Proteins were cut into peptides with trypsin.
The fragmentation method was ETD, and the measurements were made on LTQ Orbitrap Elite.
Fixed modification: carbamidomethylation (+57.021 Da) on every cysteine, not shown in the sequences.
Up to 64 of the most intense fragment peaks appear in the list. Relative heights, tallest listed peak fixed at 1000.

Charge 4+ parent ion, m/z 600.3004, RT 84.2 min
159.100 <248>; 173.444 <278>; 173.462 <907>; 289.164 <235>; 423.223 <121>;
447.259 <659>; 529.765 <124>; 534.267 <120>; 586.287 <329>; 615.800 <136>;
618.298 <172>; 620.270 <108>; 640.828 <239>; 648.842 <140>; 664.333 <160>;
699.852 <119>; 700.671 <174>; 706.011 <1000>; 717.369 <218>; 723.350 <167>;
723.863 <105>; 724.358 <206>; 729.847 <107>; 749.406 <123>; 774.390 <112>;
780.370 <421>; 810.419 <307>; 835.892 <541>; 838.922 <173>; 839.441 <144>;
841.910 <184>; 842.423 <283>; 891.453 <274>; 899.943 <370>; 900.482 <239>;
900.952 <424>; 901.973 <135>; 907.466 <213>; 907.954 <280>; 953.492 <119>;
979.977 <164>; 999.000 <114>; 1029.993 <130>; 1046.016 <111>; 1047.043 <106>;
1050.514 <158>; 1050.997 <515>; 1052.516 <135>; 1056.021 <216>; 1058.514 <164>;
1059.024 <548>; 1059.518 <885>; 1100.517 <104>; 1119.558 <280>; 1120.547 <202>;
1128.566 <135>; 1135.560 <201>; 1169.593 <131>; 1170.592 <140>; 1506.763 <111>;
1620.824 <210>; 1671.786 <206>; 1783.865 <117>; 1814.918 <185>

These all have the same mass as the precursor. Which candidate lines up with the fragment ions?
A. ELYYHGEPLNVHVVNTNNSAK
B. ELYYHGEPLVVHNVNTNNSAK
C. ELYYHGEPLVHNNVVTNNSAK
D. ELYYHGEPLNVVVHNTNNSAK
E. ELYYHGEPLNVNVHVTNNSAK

Answer: E, ELYYHGEPLNVNVHVTNNSAK. The number of matched c and z ions is 15 for A, 14 for B, 16 for C, 15 for D and 19 for E.

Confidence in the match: 99%
Peak labels: z3 289.16, c3 423.22, z10^2+ 534.27, c4 586.29, z6 618.30, z12^2+ 640.83, z7 717.37, c5 723.35, c12^2+ 723.86, c6 780.37, z15^2+ 810.42, z16^2+ 838.92, c14^2+ 841.91, c15^2+ 891.45, z17^2+ 907.47, z9 953.49, c17^2+ 999.00, c18^2+ 1056.02, c9 1119.56, z17+H 1814.92